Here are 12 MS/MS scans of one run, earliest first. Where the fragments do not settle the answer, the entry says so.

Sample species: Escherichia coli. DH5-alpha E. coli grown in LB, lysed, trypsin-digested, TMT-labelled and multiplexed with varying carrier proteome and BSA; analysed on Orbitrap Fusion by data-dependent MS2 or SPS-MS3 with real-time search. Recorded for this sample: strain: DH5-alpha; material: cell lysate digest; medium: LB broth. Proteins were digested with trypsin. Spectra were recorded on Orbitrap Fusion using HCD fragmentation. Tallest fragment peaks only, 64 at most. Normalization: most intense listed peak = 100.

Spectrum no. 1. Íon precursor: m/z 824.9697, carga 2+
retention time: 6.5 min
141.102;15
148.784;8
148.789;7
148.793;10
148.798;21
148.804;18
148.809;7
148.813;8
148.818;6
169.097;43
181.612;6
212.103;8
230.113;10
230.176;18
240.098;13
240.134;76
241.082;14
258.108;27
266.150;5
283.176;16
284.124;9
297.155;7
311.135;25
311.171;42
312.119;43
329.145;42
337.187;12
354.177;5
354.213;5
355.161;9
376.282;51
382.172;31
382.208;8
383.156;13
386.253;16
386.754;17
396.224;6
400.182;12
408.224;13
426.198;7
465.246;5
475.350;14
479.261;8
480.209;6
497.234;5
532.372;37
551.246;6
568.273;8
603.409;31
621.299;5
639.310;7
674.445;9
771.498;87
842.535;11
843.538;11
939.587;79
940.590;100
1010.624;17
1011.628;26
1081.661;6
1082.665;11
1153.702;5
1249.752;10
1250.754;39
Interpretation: QEAAPAAAPAPAAGVK[TMT6plex] [99%]
Share of listed intensity explained: 69%
Protein match: Dihydrolipoyllysine-residue acetyltransferase component of pyruvate dehydrogenase complex (aceF, P06959)
Measured neutral mass: 1647.925 Da
Peaks accounted for:
141.102;15 internal AP-CO
148.784;8 n/a
148.789;7 n/a
148.793;10 n/a
148.798;21 n/a
148.804;18 n/a
148.809;7 n/a
148.813;8 n/a
148.818;6 n/a
169.097;43 internal AP
181.612;6 n/a
212.103;8 n/a
230.113;10 a2+
230.176;18 n/a
240.098;13 b2-H2O+
240.134;76 internal AAP
241.082;14 b2-NH3+
258.108;27 b2+
266.150;5 internal PAP
283.176;16 n/a
284.124;9 n/a
297.155;7 internal PAAG
311.135;25 b3-H2O+
311.171;42 internal AAPA
312.119;43 b3-NH3+
329.145;42 b3+
337.187;12 internal APAP
354.177;5 n/a
354.213;5 n/a
355.161;9 n/a
376.282;51 y1+
382.172;31 b4-H2O+
382.208;8 n/a
383.156;13 b4-NH3+
386.253;16 n/a
386.754;17 n/a
396.224;6 internal PAAGV
400.182;12 b4+
408.224;13 internal PAAAP
426.198;7 n/a
465.246;5 internal PAPAAG
475.350;14 y2+
479.261;8 internal PAAAPA
480.209;6 b5-NH3+
497.234;5 b5+
532.372;37 y3+
551.246;6 b6-NH3+
568.273;8 b6+
603.409;31 y4+
621.299;5 b7-H2O+
639.310;7 b7+
674.445;9 y5+
771.498;87 y6+
842.535;11 y7+
843.538;11 y7+ isotope
939.587;79 y8+
940.590;100 n/a
1010.624;17 y9+
1011.628;26 n/a
1081.661;6 y10+
1082.665;11 n/a
1153.702;5 n/a
1249.752;10 y12+
1250.754;39 n/a

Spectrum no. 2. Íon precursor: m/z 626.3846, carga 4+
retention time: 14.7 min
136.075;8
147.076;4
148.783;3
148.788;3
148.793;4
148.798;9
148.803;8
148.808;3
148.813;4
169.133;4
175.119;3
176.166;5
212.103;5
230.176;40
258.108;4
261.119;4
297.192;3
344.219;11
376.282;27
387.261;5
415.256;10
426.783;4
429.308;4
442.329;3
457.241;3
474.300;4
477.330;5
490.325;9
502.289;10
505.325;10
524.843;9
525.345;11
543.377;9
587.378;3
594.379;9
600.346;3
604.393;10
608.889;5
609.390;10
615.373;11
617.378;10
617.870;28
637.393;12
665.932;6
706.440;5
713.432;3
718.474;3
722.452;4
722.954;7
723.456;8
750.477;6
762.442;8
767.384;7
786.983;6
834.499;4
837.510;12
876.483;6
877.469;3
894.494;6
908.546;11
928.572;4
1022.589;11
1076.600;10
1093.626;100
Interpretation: [TMT6plex]-HQK[TMT6plex]PVPALN[Deamidated]QPGGIVEK[TMT6plex] picked at isotope +2 [35%]; else [TMT6plex]-HQK[TMT6plex]PVPALNQPGGIVEK[TMT6plex] picked at isotope +3 [30%]; else [TMT6plex]-HQK[TMT6plex]PVPALNQ[Deamidated]PGGIVEK[TMT6plex] picked at isotope +2 [20%]
The 1 Da shift has two readings: isotope or deamidation.
Protein match: Large ribosomal subunit protein uL24 (rplX, P60625)
Measured neutral mass: 2501.509 Da (M+2 peak)
Peaks accounted for (first sequence):
136.075;8 n/a
147.076;4 n/a
148.783;3 n/a
148.788;3 n/a
148.793;4 n/a
148.798;9 n/a
148.803;8 n/a
148.808;3 n/a
148.813;4 n/a
169.133;4 n/a
175.119;3 n/a
176.166;5 n/a
212.103;5 n/a
230.176;40 n/a
258.108;4 n/a
261.119;4 n/a
297.192;3 n/a
344.219;11 n/a
376.282;27 y1+
387.261;5 n/a
415.256;10 n/a
426.783;4 b3++
429.308;4 n/a
442.329;3 n/a
457.241;3 n/a
474.300;4 n/a
477.330;5 n/a
490.325;9 n/a
502.289;10 n/a
505.325;10 y2+
524.843;9 b5++
525.345;11 b5++ isotope
543.377;9 n/a
587.378;3 n/a
594.379;9 n/a
600.346;3 n/a
604.393;10 y3+
608.889;5 b7++
609.390;10 b7++ isotope
615.373;11 n/a
617.378;10 n/a
617.870;28 n/a
637.393;12 n/a
665.932;6 n/a
706.440;5 n/a
713.432;3 n/a
718.474;3 n/a
722.452;4 n/a
722.954;7 b9++
723.456;8 b9++ isotope
750.477;6 n/a
762.442;8 n/a
767.384;7 n/a
786.983;6 b10++
834.499;4 n/a
837.510;12 n/a
876.483;6 n/a
877.469;3 n/a
894.494;6 n/a
908.546;11 n/a
928.572;4 y7+
1022.589;11 n/a
1076.600;10 n/a
1093.626;100 n/a

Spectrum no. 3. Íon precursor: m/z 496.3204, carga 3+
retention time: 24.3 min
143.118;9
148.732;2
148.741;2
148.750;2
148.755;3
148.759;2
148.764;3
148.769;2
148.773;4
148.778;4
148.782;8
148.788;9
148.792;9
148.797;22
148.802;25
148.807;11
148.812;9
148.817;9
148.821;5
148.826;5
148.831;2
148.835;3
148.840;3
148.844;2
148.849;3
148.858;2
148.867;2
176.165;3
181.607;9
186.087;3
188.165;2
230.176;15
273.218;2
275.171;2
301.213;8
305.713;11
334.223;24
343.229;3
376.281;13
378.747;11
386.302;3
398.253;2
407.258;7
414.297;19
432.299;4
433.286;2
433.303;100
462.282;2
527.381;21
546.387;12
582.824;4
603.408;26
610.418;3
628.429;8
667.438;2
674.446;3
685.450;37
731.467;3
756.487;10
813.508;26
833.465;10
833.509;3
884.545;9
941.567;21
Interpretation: [TMT6plex]-AIITGAGAGIGK[TMT6plex] [99%]
Share of listed intensity explained: 55%
Protein match: 7alpha-hydroxysteroid dehydrogenase (hdhA, P0AET9)
Measured neutral mass: 1485.939 Da
Peaks accounted for:
143.118;9 n/a
148.732;2 n/a
148.741;2 n/a
148.750;2 n/a
148.755;3 n/a
148.759;2 n/a
148.764;3 n/a
148.769;2 n/a
148.773;4 n/a
148.778;4 n/a
148.782;8 n/a
148.788;9 n/a
148.792;9 n/a
148.797;22 n/a
148.802;25 n/a
148.807;11 n/a
148.812;9 n/a
148.817;9 n/a
148.821;5 n/a
148.826;5 n/a
148.831;2 n/a
148.835;3 n/a
148.840;3 n/a
148.844;2 n/a
148.849;3 n/a
148.858;2 n/a
148.867;2 n/a
176.165;3 n/a
181.607;9 n/a
186.087;3 internal GAG
188.165;2 n/a
230.176;15 n/a
273.218;2 a1+
275.171;2 n/a
301.213;8 b1+
305.713;11 n/a
334.223;24 n/a
343.229;3 n/a
376.281;13 y1+
378.747;11 n/a
386.302;3 a2+
398.253;2 n/a
407.258;7 n/a
414.297;19 b2+
432.299;4 n/a
433.286;2 n/a
433.303;100 y2+
462.282;2 n/a
527.381;21 b3+
546.387;12 y3+
582.824;4 n/a
603.408;26 y4+
610.418;3 b4-H2O+
628.429;8 b4+
667.438;2 b5-H2O+
674.446;3 y5+
685.450;37 b5+
731.467;3 y6+
756.487;10 b6+
813.508;26 b7+
833.465;10 n/a
833.509;3 n/a
884.545;9 b8+
941.567;21 b9+

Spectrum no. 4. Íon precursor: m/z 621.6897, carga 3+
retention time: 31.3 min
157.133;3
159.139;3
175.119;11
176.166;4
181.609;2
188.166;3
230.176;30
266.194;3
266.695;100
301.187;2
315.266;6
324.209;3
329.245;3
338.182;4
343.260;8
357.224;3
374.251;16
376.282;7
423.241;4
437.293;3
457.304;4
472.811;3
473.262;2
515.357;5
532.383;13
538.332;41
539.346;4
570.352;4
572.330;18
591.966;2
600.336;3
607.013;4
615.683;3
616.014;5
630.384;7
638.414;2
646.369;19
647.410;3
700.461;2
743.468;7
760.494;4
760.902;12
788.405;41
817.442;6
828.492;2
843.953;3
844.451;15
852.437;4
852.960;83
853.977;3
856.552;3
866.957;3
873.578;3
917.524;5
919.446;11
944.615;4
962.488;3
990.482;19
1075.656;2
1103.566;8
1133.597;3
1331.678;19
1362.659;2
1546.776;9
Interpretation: [TMT6plex]-LNDTDMAIIDK[TMT6plex]R [99%]
Share of listed intensity explained: 61%
Protein match: Ribose-phosphate pyrophosphokinase (prs, P0A719)
Measured neutral mass: 1862.047 Da
Peaks accounted for:
157.133;3 n/a
159.139;3 n/a
175.119;11 y1+
176.166;4 n/a
181.609;2 n/a
188.166;3 n/a
230.176;30 n/a
266.194;3 n/a
266.695;100 y2++
301.187;2 n/a
315.266;6 a1+
324.209;3 y3++
329.245;3 n/a
338.182;4 n/a
343.260;8 b1+
357.224;3 n/a
374.251;16 n/a
376.282;7 n/a
423.241;4 n/a
437.293;3 y5++
457.304;4 b2+
472.811;3 y6++
473.262;2 n/a
515.357;5 y2-NH3+
532.383;13 y2+
538.332;41 y7++
539.346;4 n/a
570.352;4 n/a
572.330;18 b3+
591.966;2 n/a
600.336;3 n/a
607.013;4 n/a
615.683;3 parent-H2O+++
616.014;5 parent-NH3+++
630.384;7 y3-NH3+
638.414;2 n/a
646.369;19 y9++
647.410;3 y3+
700.461;2 n/a
743.468;7 y4-NH3+
760.494;4 y4+
760.902;12 y11++
788.405;41 b5+
817.442;6 n/a
828.492;2 n/a
843.953;3 n/a
844.451;15 n/a
852.437;4 n/a
852.960;83 n/a
853.977;3 n/a
856.552;3 y5-NH3+
866.957;3 n/a
873.578;3 y5+
917.524;5 n/a
919.446;11 b6+
944.615;4 y6+
962.488;3 a7+
990.482;19 b7+
1075.656;2 y7+
1103.566;8 b8+
1133.597;3 n/a
1331.678;19 b10+
1362.659;2 n/a
1546.776;9 n/a

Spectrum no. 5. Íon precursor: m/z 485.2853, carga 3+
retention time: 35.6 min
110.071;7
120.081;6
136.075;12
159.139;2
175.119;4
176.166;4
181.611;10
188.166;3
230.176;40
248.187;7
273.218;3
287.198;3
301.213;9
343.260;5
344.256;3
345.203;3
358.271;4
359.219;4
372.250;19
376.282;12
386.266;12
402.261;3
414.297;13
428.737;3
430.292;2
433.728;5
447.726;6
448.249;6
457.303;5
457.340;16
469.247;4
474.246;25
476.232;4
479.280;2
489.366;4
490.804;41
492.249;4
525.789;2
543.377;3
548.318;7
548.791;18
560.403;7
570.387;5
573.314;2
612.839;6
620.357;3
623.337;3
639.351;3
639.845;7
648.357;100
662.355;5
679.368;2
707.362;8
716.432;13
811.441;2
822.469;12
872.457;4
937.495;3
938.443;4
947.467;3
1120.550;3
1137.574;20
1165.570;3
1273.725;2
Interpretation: [TMT6plex]-EDVLGEALK[TMT6plex], carrying a sodium ion in place of a proton (+21.982 Da) at an undetermined site [90%]
Protein match: HTH-type transcriptional regulator YjdC (yjdC, P0ACU7)
Measured neutral mass: 1452.834 Da
Peaks accounted for:
110.071;7 n/a
120.081;6 n/a
136.075;12 n/a
159.139;2 n/a
175.119;4 n/a
176.166;4 n/a
181.611;10 n/a
188.166;3 n/a
230.176;40 n/a
248.187;7 n/a
273.218;3 n/a
287.198;3 n/a
301.213;9 n/a
343.260;5 n/a
344.256;3 n/a
345.203;3 n/a
358.271;4 y1-H2O+
359.219;4 b1+
372.250;19 n/a
376.282;12 y1+
386.266;12 n/a
402.261;3 n/a
414.297;13 n/a
428.737;3 n/a
430.292;2 n/a
433.728;5 n/a
447.726;6 n/a
448.249;6 n/a
457.303;5 n/a
457.340;16 n/a
469.247;4 n/a
474.246;25 b2+
476.232;4 n/a
479.280;2 parent-H2O+++
489.366;4 y2+
490.804;41 y7++
492.249;4 n/a
525.789;2 n/a
543.377;3 y3-NH3+
548.318;7 y8++
548.791;18 n/a
560.403;7 y3+
570.387;5 n/a
573.314;2 b3+
612.839;6 n/a
620.357;3 n/a
623.337;3 n/a
639.351;3 n/a
639.845;7 n/a
648.357;100 n/a
662.355;5 n/a
679.368;2 n/a
707.362;8 n/a
716.432;13 n/a
811.441;2 n/a
822.469;12 n/a
872.457;4 n/a
937.495;3 n/a
938.443;4 n/a
947.467;3 b7-H2O+
1120.550;3 n/a
1137.574;20 n/a
1165.570;3 n/a
1273.725;2 n/a

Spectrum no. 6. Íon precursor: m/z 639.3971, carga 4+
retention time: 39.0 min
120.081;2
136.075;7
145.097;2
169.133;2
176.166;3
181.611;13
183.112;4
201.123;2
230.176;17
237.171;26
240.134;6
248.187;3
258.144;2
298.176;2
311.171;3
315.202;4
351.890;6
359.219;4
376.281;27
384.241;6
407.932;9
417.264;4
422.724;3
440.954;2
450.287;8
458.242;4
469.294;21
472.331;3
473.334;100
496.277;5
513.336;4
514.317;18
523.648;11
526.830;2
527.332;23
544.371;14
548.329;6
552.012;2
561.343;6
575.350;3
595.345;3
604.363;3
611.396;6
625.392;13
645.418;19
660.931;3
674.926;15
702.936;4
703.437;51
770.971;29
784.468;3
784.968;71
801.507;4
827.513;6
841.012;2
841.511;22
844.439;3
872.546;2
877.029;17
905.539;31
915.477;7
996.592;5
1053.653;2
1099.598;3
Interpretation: [TMT6plex]-EHVTK[TMT6plex]PVVGYIAGVTAPK[TMT6plex] picked at isotope +1 [99%]
Share of listed intensity explained: 76%
Protein match: Succinate--CoA ligase [ADP-forming] subunit alpha (sucD, P0AGF1)
Measured neutral mass: 2553.559 Da (M+1 peak)
Peaks accounted for:
120.081;2 n/a
136.075;7 imm(Y)
145.097;2 n/a
169.133;2 n/a
176.166;3 n/a
181.611;13 n/a
183.112;4 internal VT-H2O
201.123;2 internal VT
230.176;17 n/a
237.171;26 y2++
240.134;6 internal GVT-H2O
248.187;3 n/a
258.144;2 internal GVT
298.176;2 b3++
311.171;3 n/a
315.202;4 n/a
351.890;6 b5+++
359.219;4 b1+
376.281;27 y1+
384.241;6 b6+++
407.932;9 n/a
417.264;4 b7+++
422.724;3 n/a
440.954;2 n/a
450.287;8 b8+++
458.242;4 n/a
469.294;21 b9+++
472.331;3 n/a
473.334;100 y2+
496.277;5 b2+
513.336;4 n/a
514.317;18 n/a
523.648;11 b10+++
526.830;2 n/a
527.332;23 b5++
544.371;14 y3+
548.329;6 n/a
552.012;2 n/a
561.343;6 b11+++
575.350;3 n/a
595.345;3 b3+
604.363;3 n/a
611.396;6 n/a
625.392;13 b7++
645.418;19 y4+
660.931;3 n/a
674.926;15 b8++
702.936;4 n/a
703.437;51 b9++
770.971;29 n/a
784.468;3 n/a
784.968;71 b10++
801.507;4 y6+
827.513;6 n/a
841.012;2 n/a
841.511;22 b11++
844.439;3 n/a
872.546;2 y7+
877.029;17 b12++
905.539;31 b13++
915.477;7 n/a
996.592;5 b15-H2O++
1053.653;2 b5+
1099.598;3 n/a

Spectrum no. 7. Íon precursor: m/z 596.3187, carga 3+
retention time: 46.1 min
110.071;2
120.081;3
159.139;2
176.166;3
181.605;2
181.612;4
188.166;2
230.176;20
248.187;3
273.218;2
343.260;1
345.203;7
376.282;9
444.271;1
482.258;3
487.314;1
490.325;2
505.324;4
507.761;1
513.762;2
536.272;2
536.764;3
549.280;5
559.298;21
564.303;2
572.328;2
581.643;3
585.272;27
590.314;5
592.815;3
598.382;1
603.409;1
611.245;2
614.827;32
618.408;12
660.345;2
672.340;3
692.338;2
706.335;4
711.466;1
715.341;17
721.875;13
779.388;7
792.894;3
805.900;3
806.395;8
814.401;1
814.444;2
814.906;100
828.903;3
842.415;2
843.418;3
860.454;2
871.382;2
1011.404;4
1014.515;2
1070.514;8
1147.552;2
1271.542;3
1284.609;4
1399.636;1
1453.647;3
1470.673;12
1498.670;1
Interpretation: [TMT6plex]-DVDTLGMADIEK[TMT6plex] with a sodium ion in place of a proton (+21.982 Da); the site is not settled [90%]
Protein match: Dihydrolipoyllysine-residue succinyltransferase component of 2-oxoglutarate dehydrogenase complex (sucB, P0AFG7)
Measured neutral mass: 1785.934 Da
Peaks accounted for:
110.071;2 n/a
120.081;3 n/a
159.139;2 n/a
176.166;3 n/a
181.605;2 n/a
181.612;4 n/a
188.166;2 n/a
230.176;20 n/a
248.187;3 n/a
273.218;2 n/a
343.260;1 n/a
345.203;7 b1+
376.282;9 y1+
444.271;1 b2+
482.258;3 n/a
487.314;1 y2-H2O+
490.325;2 n/a
505.324;4 y2+
507.761;1 y7++
513.762;2 n/a
536.272;2 n/a
536.764;3 n/a
549.280;5 n/a
559.298;21 b3+
564.303;2 y8++
572.328;2 n/a
581.643;3 n/a
585.272;27 n/a
590.314;5 parent-H2O+++
592.815;3 n/a
598.382;1 n/a
603.409;1 n/a
611.245;2 n/a
614.827;32 y9++
618.408;12 y3+
660.345;2 b4+
672.340;3 y10++
692.338;2 n/a
706.335;4 n/a
711.466;1 n/a
715.341;17 n/a
721.875;13 y11++
779.388;7 n/a
792.894;3 n/a
805.900;3 n/a
806.395;8 n/a
814.401;1 n/a
814.444;2 n/a
814.906;100 n/a
828.903;3 n/a
842.415;2 n/a
843.418;3 n/a
860.454;2 n/a
871.382;2 n/a
1011.404;4 n/a
1014.515;2 y7+
1070.514;8 n/a
1147.552;2 n/a
1271.542;3 n/a
1284.609;4 n/a
1399.636;1 n/a
1453.647;3 n/a
1470.673;12 n/a
1498.670;1 n/a

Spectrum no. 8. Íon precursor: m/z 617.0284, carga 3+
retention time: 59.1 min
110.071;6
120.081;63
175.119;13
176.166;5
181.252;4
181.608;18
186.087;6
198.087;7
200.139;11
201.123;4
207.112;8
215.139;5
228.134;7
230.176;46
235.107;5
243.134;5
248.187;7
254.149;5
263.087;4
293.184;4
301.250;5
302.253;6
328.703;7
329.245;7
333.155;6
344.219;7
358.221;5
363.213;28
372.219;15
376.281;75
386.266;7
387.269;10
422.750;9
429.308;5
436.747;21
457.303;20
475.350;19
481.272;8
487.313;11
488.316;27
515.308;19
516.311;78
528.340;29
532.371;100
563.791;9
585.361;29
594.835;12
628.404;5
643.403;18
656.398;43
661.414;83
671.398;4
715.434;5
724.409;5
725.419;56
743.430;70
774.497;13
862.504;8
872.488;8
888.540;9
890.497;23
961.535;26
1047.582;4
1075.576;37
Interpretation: [TMT6plex]-NIAGASFANIEGVK[TMT6plex] [99%]
Share of listed intensity explained: 65%
Protein match: Selenide, water dikinase (selD, P66794)
Measured neutral mass: 1848.063 Da
Peaks accounted for:
110.071;6 n/a
120.081;63 imm(F)
175.119;13 n/a
176.166;5 n/a
181.252;4 n/a
181.608;18 n/a
186.087;6 internal AN
198.087;7 n/a
200.139;11 internal NI-CO
201.123;4 n/a
207.112;8 internal SF-CO
215.139;5 internal IE-CO
228.134;7 internal NI
230.176;46 n/a
235.107;5 internal SF
243.134;5 internal IE
248.187;7 n/a
254.149;5 n/a
263.087;4 n/a
293.184;4 n/a
301.250;5 n/a
302.253;6 n/a
328.703;7 n/a
329.245;7 n/a
333.155;6 n/a
344.219;7 b1+
358.221;5 n/a
363.213;28 n/a
372.219;15 n/a
376.281;75 y1+
386.266;7 n/a
387.269;10 n/a
422.750;9 n/a
429.308;5 a2+
436.747;21 n/a
457.303;20 b2+
475.350;19 y2+
481.272;8 n/a
487.313;11 n/a
488.316;27 n/a
515.308;19 n/a
516.311;78 n/a
528.340;29 b3+
532.371;100 y3+
563.791;9 n/a
585.361;29 b4+
594.835;12 n/a
628.404;5 a5+
643.403;18 y4-H2O+
656.398;43 b5+
661.414;83 y4+
671.398;4 n/a
715.434;5 a6+
724.409;5 n/a
725.419;56 b6-H2O+
743.430;70 b6+
774.497;13 y5+
862.504;8 a7+
872.488;8 b7-H2O+
888.540;9 y6+
890.497;23 b7+
961.535;26 b8+
1047.582;4 a9+
1075.576;37 b9+

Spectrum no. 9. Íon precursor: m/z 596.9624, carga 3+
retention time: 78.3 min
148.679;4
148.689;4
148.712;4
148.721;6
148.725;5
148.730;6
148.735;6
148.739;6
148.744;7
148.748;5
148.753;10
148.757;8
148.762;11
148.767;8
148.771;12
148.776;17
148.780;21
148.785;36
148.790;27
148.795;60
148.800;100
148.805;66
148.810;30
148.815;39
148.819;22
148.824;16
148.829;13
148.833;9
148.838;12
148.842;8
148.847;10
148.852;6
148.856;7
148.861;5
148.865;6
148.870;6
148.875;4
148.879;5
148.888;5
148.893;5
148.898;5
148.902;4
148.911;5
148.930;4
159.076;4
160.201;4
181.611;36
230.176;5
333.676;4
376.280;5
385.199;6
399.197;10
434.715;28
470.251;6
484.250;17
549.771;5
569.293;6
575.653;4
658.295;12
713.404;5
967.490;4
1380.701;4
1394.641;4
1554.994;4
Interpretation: [TMT6plex]-DSHPMAVMC[Carbamidomethyl]GITGAL [65%]; else something else [35%]
Measured neutral mass: 1787.865 Da
Peaks accounted for:
148.679;4 n/a
148.689;4 n/a
148.712;4 n/a
148.721;6 n/a
148.725;5 n/a
148.730;6 n/a
148.735;6 n/a
148.739;6 n/a
148.744;7 n/a
148.748;5 n/a
148.753;10 n/a
148.757;8 n/a
148.762;11 n/a
148.767;8 n/a
148.771;12 n/a
148.776;17 n/a
148.780;21 n/a
148.785;36 n/a
148.790;27 n/a
148.795;60 n/a
148.800;100 n/a
148.805;66 n/a
148.810;30 n/a
148.815;39 n/a
148.819;22 n/a
148.824;16 n/a
148.829;13 n/a
148.833;9 n/a
148.838;12 n/a
148.842;8 n/a
148.847;10 n/a
148.852;6 n/a
148.856;7 n/a
148.861;5 n/a
148.865;6 n/a
148.870;6 n/a
148.875;4 n/a
148.879;5 n/a
148.888;5 n/a
148.893;5 n/a
148.898;5 n/a
148.902;4 n/a
148.911;5 n/a
148.930;4 n/a
159.076;4 n/a
160.201;4 n/a
181.611;36 n/a
230.176;5 n/a
333.676;4 b4++
376.280;5 n/a
385.199;6 n/a
399.197;10 b5++
434.715;28 b6++
470.251;6 n/a
484.250;17 b7++
549.771;5 b8++
569.293;6 b3+
575.653;4 n/a
658.295;12 b10++
713.404;5 n/a
967.490;4 b7+
1380.701;4 n/a
1394.641;4 n/a
1554.994;4 n/a

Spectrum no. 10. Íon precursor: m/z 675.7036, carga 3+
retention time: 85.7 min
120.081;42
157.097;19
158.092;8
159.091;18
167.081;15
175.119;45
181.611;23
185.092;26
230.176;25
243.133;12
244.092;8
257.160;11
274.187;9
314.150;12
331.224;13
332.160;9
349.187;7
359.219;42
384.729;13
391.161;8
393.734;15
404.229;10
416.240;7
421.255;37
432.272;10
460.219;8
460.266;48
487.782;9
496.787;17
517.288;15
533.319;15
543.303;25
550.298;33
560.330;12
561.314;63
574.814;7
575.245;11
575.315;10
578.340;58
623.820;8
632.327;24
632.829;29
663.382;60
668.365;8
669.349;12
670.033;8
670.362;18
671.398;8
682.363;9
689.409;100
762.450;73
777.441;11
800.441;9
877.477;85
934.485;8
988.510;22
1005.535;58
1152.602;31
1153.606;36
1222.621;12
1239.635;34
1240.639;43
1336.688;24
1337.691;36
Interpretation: ETTK[TMT6plex]PSFQDVLEFVR [99%]
Share of listed intensity explained: 67%
Protein match: Pole-localizer protein TmaR (tmaR, P0A8M8)
Measured neutral mass: 2024.089 Da
Peaks accounted for:
120.081;42 imm(F)
157.097;19 internal PS-CO
158.092;8 y1-NH3+
159.091;18 n/a
167.081;15 internal PS-H2O
175.119;45 y1+
181.611;23 n/a
185.092;26 internal PS
230.176;25 n/a
243.133;12 internal LE
244.092;8 internal QD
257.160;11 y2-NH3+
274.187;9 y2+
314.150;12 internal PSF-H2O
331.224;13 n/a
332.160;9 internal PSF
349.187;7 n/a
359.219;42 n/a
384.729;13 b5-H2O++
391.161;8 internal FQD
393.734;15 b5++
404.229;10 y3-NH3+
416.240;7 n/a
421.255;37 y3+
432.272;10 n/a
460.219;8 internal PSFQ
460.266;48 n/a
487.782;9 n/a
496.787;17 n/a
517.288;15 n/a
533.319;15 n/a
543.303;25 n/a
550.298;33 y4+
560.330;12 n/a
561.314;63 n/a
574.814;7 b8++
575.245;11 internal PSFQD
575.315;10 b8++ isotope
578.340;58 n/a
623.820;8 n/a
632.327;24 b9++
632.829;29 b9++ isotope
663.382;60 y5+
668.365;8 n/a
669.349;12 n/a
670.033;8 n/a
670.362;18 n/a
671.398;8 b4-H2O+
682.363;9 n/a
689.409;100 b4+
762.450;73 y6+
777.441;11 n/a
800.441;9 n/a
877.477;85 y7+
934.485;8 n/a
988.510;22 y8-NH3+
1005.535;58 y8+
1152.602;31 y9+
1153.606;36 y9+ isotope
1222.621;12 n/a
1239.635;34 y10+
1240.639;43 y10+ isotope
1336.688;24 y11+
1337.691;36 y11+ isotope

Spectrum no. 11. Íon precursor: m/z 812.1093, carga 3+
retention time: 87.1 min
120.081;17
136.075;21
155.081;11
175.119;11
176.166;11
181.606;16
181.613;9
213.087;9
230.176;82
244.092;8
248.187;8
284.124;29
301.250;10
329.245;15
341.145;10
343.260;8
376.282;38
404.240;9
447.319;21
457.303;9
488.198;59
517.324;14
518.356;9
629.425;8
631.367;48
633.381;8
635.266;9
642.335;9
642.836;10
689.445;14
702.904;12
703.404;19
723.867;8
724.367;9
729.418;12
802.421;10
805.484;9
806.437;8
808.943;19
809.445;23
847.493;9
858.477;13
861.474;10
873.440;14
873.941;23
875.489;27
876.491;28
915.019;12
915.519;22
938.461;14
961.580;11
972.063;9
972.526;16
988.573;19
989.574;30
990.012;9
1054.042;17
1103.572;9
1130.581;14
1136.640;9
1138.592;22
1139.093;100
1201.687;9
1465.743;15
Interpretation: not identified
Measured neutral mass: 2433.306 Da

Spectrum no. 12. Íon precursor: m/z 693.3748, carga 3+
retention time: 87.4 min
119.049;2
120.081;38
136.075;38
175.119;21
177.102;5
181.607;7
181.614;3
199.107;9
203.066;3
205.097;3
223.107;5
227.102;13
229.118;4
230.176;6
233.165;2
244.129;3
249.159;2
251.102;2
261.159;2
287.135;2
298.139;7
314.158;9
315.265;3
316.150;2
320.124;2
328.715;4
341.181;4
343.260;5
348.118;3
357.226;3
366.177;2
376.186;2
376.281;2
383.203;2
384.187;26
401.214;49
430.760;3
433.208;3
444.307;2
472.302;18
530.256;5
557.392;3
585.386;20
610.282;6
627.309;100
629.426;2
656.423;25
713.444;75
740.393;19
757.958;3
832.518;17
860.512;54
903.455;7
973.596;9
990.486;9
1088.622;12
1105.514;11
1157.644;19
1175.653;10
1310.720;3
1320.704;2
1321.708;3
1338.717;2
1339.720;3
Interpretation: [TMT6plex]-LELAGFLDSYIPEPER [99%]
Share of listed intensity explained: 93%
Protein match: Elongation factor Tu (tufA, P0A6N3)
Measured neutral mass: 2077.103 Da
Peaks accounted for:
119.049;2 n/a
120.081;38 imm(F)
136.075;38 imm(Y)
175.119;21 y1+
177.102;5 internal GF-CO
181.607;7 n/a
181.614;3 n/a
199.107;9 internal PE-CO
203.066;3 internal DS
205.097;3 internal GF
223.107;5 internal SY-CO
227.102;13 internal PE
229.118;4 internal LD
230.176;6 n/a
233.165;2 internal FL-CO
244.129;3 n/a
249.159;2 n/a
251.102;2 internal SY
261.159;2 internal FL
287.135;2 y2-NH3+
298.139;7 internal LDS-H2O
314.158;9 y5++
315.265;3 a1+
316.150;2 internal LDS
320.124;2 n/a
328.715;4 n/a
341.181;4 n/a
343.260;5 b1+
348.118;3 n/a
357.226;3 n/a
366.177;2 n/a
376.186;2 internal FLD
376.281;2 n/a
383.203;2 y3-H2O+
384.187;26 y3-NH3+
401.214;49 y3+
430.760;3 n/a
433.208;3 internal GFLD
444.307;2 a2+
472.302;18 b2+
530.256;5 y4+
557.392;3 a3+
585.386;20 b3+
610.282;6 y5-NH3+
627.309;100 y5+
629.426;2 n/a
656.423;25 b4+
713.444;75 b5+
740.393;19 y6+
757.958;3 n/a
832.518;17 a6+
860.512;54 b6+
903.455;7 y7+
973.596;9 b7+
990.486;9 y8+
1088.622;12 b8+
1105.514;11 y9+
1157.644;19 b9-H2O+
1175.653;10 b9+
1310.720;3 a10+
1320.704;2 b10-H2O+
1321.708;3 b10-H2O+ isotope
1338.717;2 b10+
1339.720;3 b10+ isotope